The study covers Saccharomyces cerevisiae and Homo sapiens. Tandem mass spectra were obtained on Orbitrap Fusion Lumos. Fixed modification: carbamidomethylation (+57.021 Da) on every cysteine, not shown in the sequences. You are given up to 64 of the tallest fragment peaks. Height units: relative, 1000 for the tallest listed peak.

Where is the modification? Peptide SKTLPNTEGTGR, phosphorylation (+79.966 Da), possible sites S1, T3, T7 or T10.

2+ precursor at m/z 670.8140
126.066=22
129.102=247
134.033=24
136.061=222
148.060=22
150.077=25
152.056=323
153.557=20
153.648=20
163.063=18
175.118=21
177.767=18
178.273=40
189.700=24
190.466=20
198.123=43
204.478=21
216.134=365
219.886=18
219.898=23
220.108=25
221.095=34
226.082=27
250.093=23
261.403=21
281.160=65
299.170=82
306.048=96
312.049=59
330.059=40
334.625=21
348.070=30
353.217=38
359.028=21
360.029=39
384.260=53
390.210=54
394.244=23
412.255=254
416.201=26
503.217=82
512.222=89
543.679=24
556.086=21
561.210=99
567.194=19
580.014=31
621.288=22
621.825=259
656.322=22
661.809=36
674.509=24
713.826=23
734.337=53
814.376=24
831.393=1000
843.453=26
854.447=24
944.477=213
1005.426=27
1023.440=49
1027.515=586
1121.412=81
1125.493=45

Checked against b2 at 216.134 and y10 at 1125.493: T3 fits, no fit for S1. T3 fits y7 at 734.337, y8 at 831.393 and y9 at 944.477; the alternative, T7, fails to. The signal assigned to y4 at 390.210, y8 at 831.393 and y9 at 944.477 is compatible with T3 and not with T10. It sits on T3: SKT(+79.97)LPNTEGTGR.

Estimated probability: 99%
Peak annotations:
m/z 175.118: y1 +R
m/z 390.210: y4 +GTG
m/z 734.337: y7 +NTE
m/z 831.393: y8 +P
m/z 416.201: y8²⁺
m/z 944.477: y9 +L
m/z 1125.493: y10 +T(+79.97)
m/z 216.134: b2 +SK
m/z 814.376: y8-NH3
m/z 1027.515: y10-H3PO4
m/z 198.123: b2-H2O
m/z 299.170: b3-H3PO4
m/z 412.255: b4-H3PO4
m/z 621.825: prec-H3PO4²⁺
m/z 661.809: prec-H2O²⁺